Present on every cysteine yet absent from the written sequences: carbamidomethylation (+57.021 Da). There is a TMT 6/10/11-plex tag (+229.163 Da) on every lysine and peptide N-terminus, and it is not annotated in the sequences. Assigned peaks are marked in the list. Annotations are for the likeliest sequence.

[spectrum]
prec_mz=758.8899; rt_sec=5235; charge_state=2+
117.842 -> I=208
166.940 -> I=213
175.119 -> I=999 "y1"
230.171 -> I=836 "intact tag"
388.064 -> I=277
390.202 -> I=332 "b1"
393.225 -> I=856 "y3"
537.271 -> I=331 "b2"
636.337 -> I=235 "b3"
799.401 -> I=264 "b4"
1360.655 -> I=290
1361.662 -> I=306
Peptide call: CFVYPLDFAR 99%
PTMs: only the fixed ones | Molecular formula: C69[13C]4H106N15[15N]O17S | Theoretical neutral mass: 1515.7747 Da | Precursor error: -6.2 ppm | Matched intensity: 75% | Bond coverage: 6 of 9 | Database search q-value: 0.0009 | Observed mass: 1515.765 Da | Cleavage: one end was not made by the enzyme | Order not shown by the fragments: P5-D7, F8-A9

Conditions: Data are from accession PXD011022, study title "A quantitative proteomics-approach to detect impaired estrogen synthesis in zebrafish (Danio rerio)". Sample organism: Danio rerio. Sample details: material: liver; time: 21 days exposure. Digestion protease: trypsin. Instrument | Q Exactive.